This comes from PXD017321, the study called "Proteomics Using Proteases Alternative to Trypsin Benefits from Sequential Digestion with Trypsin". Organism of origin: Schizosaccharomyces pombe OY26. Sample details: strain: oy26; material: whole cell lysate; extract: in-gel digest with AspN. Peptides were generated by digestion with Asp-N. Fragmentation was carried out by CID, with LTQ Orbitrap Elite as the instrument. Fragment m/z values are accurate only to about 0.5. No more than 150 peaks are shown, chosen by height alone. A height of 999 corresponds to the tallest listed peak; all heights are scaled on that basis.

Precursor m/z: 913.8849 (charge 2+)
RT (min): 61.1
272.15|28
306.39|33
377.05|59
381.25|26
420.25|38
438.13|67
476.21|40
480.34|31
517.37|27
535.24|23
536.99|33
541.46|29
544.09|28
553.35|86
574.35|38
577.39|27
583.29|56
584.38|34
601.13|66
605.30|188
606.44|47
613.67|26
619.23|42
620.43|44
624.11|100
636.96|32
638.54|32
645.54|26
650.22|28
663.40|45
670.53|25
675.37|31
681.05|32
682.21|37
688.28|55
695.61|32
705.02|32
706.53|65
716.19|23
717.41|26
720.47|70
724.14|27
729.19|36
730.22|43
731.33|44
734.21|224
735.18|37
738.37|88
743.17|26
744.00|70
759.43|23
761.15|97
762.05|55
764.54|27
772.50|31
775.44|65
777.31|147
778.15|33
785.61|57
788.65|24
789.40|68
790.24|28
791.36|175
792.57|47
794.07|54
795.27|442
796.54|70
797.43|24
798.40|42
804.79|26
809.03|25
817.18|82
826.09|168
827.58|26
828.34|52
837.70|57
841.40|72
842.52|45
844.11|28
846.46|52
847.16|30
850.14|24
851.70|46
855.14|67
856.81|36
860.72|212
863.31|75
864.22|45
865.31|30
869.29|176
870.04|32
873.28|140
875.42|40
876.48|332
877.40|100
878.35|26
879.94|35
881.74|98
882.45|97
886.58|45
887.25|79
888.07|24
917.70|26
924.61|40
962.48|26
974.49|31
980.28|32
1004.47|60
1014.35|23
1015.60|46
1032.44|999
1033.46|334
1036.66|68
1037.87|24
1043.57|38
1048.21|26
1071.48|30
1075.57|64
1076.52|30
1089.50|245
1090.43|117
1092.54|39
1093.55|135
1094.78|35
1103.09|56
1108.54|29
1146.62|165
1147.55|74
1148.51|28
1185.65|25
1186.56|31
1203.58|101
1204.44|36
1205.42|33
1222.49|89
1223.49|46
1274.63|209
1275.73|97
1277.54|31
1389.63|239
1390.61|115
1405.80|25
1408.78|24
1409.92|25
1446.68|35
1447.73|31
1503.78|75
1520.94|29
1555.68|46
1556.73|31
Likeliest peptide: DRFGEEGLQGGGADGGM(ox)SA
Estimated probability: 99%
Alternatives: none
PTMs: oxidation on M17
Formula: C72H111N23O31S
Share of listed intensity explained: 53%
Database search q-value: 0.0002
Protein's organism: Schizosaccharomyces pombe
Observed mass: 1825.755 Da
Order not fixed by the main ion series: D1-R2, F3-G4, L8-Q9, G16-M17
Fragment annotation: 272.15 is b2, 381.25 is y4, 438.13 is y5, 476.21 is b4, 535.24 is y6-H2O, 553.35 is y6, 577.39 is a5, 605.30 is b5, 606.44 is b5 isotope, 624.11 is y7, 717.41 is b6-NH3, 734.21 is b6, 735.18 is b6 isotope, 738.37 is y9, 777.31 is y10-H2O, 778.15 is y10-H2O isotope, 791.36 is b7, 795.27 is y10, 826.09 is b17++, 869.29 is b18++, 876.48 is a8, 1032.44 is b9, 1033.46 is b9 isotope, 1071.48 is b10-H2O, 1089.50 is b10, 1090.43 is b10 isotope, 1093.55 is y13, 1146.62 is b11, 1147.55 is b11 isotope, 1185.65 is b12-H2O, 1186.56 is b12-NH3, 1203.58 is b12, 1222.49 is y14, 1223.49 is y14 isotope, 1274.63 is b13, 1275.73 is b13 isotope, 1389.63 is b14, 1446.68 is b15, 1447.73 is b15 isotope, 1555.68 is y17, 1556.73 is y17 isotope